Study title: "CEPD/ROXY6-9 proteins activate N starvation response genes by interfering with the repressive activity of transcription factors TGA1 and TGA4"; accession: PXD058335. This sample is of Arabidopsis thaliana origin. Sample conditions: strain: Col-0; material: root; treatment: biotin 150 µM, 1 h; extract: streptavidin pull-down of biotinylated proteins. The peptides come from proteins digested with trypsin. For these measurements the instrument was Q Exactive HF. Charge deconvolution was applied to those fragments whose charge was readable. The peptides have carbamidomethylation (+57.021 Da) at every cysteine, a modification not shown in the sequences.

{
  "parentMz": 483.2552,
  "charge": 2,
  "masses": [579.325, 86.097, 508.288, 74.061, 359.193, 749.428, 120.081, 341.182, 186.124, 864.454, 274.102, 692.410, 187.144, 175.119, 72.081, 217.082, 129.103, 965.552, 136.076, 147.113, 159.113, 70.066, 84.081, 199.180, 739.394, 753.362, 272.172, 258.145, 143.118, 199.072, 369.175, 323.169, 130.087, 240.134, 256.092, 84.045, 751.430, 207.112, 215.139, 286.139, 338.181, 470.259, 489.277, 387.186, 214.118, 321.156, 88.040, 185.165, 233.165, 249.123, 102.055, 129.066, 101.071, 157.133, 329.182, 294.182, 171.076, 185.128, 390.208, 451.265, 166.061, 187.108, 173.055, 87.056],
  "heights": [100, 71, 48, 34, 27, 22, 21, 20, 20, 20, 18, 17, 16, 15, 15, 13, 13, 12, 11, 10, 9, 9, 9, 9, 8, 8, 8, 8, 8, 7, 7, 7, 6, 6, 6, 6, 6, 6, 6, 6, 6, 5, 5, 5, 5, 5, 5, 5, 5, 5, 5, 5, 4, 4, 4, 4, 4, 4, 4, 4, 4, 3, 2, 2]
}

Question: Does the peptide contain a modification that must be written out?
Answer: None to report.

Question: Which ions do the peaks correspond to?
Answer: a1 74.061, immonium L/I 86.097, immonium D 88.040, internal-AG-CO 101.071, internal-AG 129.066, immonium Y 136.076, internal-IA-CO 157.133, internal-DG 173.055, y1 175.119, internal-IA 185.128, b2-H2O 199.072, b2 217.082, b3-H2O 256.092, b3 274.102, internal-DGI 286.139, y2-NH3 321.156, y2 338.181, a4 359.193, b4-H2O 369.175, b4 387.186, y3 451.265, y4 508.288, y5 579.325, y6 692.410, y7 749.428, y8 864.454

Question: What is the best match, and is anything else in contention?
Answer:
  TDGIAGLYR (prob. 99%)